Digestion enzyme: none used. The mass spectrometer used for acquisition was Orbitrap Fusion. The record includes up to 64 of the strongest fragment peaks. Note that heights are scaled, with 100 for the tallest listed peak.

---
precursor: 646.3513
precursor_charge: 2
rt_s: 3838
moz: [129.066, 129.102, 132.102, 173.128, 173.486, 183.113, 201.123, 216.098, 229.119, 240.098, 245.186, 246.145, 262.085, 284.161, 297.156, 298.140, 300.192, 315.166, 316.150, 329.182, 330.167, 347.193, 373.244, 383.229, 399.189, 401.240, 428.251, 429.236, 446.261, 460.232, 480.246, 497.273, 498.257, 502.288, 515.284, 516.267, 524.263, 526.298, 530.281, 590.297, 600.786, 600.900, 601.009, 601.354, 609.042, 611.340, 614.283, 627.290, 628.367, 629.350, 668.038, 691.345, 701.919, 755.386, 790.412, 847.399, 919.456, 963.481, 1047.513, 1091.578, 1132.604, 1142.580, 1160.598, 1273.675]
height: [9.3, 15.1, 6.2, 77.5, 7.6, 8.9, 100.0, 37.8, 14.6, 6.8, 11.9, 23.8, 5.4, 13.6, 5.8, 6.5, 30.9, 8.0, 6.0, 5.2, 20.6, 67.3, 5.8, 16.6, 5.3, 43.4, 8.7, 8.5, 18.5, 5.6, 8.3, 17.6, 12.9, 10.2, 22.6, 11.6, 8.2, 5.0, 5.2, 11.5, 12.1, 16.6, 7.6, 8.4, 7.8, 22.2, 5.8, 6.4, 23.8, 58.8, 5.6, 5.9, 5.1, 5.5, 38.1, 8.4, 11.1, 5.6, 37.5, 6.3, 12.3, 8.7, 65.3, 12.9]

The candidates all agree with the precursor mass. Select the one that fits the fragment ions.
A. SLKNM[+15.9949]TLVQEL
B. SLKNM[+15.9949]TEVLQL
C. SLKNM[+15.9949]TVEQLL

Option C. Matches (b and y ions) = 8 for A, 11 for B and 16 for C.

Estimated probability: 99%
Annotated peaks: 132.102 = y1 | 245.186 = y2 | 373.244 = y3 | 502.288 = y4 | 601.354 = y5 | 963.481 = y8 | 1091.578 = y9 | 201.123 = b2 | 590.297 = b5 | 691.345 = b6 | 790.412 = b7 | 919.456 = b8 | 460.232 = b8²⁺ | 1047.513 = b9 | 524.263 = b9²⁺ | 1160.598 = b10 | 183.113 = b2-H2O | 526.298 = b5-CH4SO | 1142.580 = b10-H2O | 173.128 = a2 | 1132.604 = a10 | 330.167 = int. TVE